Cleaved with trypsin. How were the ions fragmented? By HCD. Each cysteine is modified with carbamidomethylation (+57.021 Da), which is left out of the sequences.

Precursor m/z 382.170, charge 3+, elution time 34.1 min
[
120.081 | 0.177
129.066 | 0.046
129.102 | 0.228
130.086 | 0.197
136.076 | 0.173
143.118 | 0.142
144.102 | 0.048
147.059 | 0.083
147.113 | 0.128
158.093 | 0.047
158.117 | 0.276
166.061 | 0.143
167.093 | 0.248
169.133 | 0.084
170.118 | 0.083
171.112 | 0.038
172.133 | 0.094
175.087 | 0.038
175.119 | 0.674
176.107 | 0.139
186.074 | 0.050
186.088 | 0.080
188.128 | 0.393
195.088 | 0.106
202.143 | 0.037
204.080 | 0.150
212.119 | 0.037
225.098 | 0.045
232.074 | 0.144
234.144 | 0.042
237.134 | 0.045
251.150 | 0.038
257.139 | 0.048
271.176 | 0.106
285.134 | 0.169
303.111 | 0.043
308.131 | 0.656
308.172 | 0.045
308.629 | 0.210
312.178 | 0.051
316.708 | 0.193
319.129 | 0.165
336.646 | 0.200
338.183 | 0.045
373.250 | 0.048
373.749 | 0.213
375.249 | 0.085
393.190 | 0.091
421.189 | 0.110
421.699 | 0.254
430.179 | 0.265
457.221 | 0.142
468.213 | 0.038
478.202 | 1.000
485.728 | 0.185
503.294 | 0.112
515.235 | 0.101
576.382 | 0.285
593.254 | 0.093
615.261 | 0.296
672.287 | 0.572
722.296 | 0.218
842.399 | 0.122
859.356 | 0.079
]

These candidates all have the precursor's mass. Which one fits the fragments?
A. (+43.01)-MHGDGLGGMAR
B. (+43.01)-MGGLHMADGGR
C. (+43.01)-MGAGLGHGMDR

C; (+43.01)-MGAGLGHGMDR. The number of matched b and y ions is 2 for A, 4 for B and 14 for C.

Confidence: 99%
Ion assignments:
* 175.119 = y1
* 421.189 = y3
* 478.202 = y4
* 615.261 = y5
* 308.131 = y5 2+
* 672.287 = y6
* 336.646 = y6 2+
* 393.190 = y7 2+
* 842.399 = y8
* 421.699 = y8 2+
* 457.221 = y9 2+
* 485.728 = y10 2+
* 232.074 = b2
* 303.111 = b3
* 158.093 = y1-NH3
* 147.059 = a1
* 204.080 = a2
* 129.066 = int GA
* 143.118 = int GL-CO
* 167.093 = int GH-CO
* 171.112 = int GL
* 186.088 = int GAG
* 195.088 = int GH
* 308.172 = int LGH